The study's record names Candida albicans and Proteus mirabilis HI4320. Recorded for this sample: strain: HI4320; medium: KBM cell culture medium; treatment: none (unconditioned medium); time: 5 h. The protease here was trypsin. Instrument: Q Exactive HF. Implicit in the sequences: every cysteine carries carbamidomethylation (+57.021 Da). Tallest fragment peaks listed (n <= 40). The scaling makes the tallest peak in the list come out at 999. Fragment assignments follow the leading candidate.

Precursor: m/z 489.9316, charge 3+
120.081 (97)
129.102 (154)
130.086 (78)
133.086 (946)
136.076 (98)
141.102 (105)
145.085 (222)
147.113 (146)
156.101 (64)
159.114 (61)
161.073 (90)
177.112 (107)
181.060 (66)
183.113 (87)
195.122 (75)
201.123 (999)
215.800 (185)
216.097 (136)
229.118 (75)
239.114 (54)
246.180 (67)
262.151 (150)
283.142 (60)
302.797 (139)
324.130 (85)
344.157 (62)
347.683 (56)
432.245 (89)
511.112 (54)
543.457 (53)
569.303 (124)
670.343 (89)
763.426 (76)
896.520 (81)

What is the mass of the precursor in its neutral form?
1466.773 Da, which is the difference m/z − 1.00728 multiplied by 3.

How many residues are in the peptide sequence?
It contains 13 residues.

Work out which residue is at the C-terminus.
Lysine, symbol K.

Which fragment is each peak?
a2 201.123, y1-H2O 129.102, y1 147.113, y5 569.303, y6 670.343, y4 432.245, int. HGE 324.130, y8 896.520, y1-NH3 130.086, b2 229.118, y2 246.180, int. SQQ 344.157

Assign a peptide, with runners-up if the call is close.
DLSQQLITHGEVK, probability 99%

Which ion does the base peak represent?
m/z 201.123 is identified as a2, representing the first 2 residues (DL), charge 1+, minus CO.

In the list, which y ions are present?
y1, y2, y4, y5, y6 and y8.